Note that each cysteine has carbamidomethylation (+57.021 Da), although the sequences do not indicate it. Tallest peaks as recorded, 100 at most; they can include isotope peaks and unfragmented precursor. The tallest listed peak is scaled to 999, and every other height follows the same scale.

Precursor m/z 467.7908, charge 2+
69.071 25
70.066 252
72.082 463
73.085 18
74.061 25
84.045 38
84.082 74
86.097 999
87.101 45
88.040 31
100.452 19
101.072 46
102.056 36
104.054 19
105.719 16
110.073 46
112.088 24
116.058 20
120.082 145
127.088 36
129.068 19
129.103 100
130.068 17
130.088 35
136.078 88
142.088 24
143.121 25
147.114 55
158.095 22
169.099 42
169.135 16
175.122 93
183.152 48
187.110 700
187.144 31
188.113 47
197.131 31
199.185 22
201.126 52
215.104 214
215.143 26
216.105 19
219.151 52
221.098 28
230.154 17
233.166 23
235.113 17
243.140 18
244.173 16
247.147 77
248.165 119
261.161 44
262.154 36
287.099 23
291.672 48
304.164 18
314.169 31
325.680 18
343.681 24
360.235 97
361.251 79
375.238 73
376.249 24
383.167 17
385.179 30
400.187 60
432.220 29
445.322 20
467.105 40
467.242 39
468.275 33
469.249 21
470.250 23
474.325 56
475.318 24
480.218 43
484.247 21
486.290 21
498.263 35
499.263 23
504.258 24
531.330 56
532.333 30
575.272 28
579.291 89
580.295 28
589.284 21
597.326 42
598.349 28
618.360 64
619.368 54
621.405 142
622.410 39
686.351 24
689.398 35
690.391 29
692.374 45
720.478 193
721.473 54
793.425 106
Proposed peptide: DVVFLITK (confidence 99%)
Elemental formula: C45H75N9O12
Monoisotopic mass: 933.5535 Da
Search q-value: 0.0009
From protein: Clathrin heavy chain 1 (CLTC, Q00610)
Species: Homo sapiens
Termini: one end was not made by the enzyme
Stretches of unproven order: D1-V2
Peaks accounted for: Imm-V 72.082 | Imm-V 13C 73.085 | Imm-T 74.061 | Imm-K-NH3 84.082 | Imm-L/I 86.097 | Imm-L/I 13C 87.101 | a1 88.040 | Imm-F 120.082 | y1-H2O 129.103 | y1-NH3 130.088 | y1 147.114 | a2 187.110 | internal IT-CO 187.144 | a2 13C 188.113 | internal IT-H2O 197.131 | b2 215.104 | internal IT 215.143 | b2 13C 216.105 | internal VF-CO 219.151 | y2-H2O 230.154 | internal FL-CO 233.166 | internal VF 247.147 | y2 248.165 | internal FL 261.161 | b3 314.169 | internal VFL 360.235 | y3 361.251 | y4 474.325 | y5 621.405 | y5 13C 622.410 | y6 720.478

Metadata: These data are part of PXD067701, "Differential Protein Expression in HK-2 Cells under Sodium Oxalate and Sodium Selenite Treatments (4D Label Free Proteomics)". The sample derives from Homo sapiens. Conditions of this sample: strain: HK-2; material: cells. Cleavage enzyme: trypsin. Acquisition details: instrument Q Exactive, fragmentation HCD.